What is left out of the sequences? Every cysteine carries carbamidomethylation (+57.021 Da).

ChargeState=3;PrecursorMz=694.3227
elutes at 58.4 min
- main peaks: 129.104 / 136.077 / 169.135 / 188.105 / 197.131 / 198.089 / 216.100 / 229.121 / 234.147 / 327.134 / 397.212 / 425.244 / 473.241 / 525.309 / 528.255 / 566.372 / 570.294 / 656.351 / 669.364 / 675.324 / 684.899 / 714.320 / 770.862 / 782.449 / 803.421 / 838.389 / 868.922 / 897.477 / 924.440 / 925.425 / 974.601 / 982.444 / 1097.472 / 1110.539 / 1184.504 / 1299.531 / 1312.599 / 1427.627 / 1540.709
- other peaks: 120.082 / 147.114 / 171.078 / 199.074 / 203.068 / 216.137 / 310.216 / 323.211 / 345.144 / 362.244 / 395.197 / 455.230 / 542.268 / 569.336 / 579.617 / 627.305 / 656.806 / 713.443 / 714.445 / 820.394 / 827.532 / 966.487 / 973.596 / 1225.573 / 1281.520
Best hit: KNTEPVLDSDGSYFMYSK
Assignment confidence: confident
Formula: C92H137N21O32S | Calculated mass: 2079.9459 Da | Share of listed intensity explained: 64% | Backbone bonds with an ion: 14 of 17 | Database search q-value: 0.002 | Neutral mass: 2079.946 Da | Specificity: one end was not made by the enzyme
Marked peaks: 120.082 imm F | 129.104 y1-H2O | 136.077 imm Y | 147.114 y1 | 169.135 int PV-CO | 188.105 int NT-CO | 197.131 int PV | 198.089 int NT-H2O | 203.068 int DS | 216.100 int NT | 216.137 y2-H2O | 229.121 int LD | 234.147 y2 | 310.216 int PVL | 327.134 int NTE-H2O | 345.144 int NTE | 397.212 y3 | 425.244 int PVLD | 455.230 b4-H2O | 473.241 b4 | 528.255 y4 | 570.294 b5 | 627.305 int PVLDSD | 669.364 b6 | 675.324 y5 | 782.449 b7 | 838.389 y6 | 897.477 b8 | 925.425 y7 | 982.444 y8 | 1097.472 y9 | 1184.504 y10 | 1225.573 b12-H2O | 1281.520 y11-H2O | 1299.531 y11

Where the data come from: Material from Homo sapiens was analysed. Sample details: strain: HEK293T; material: cells. Proteins were digested with trypsin. These spectra were measured on Orbitrap Fusion Lumos.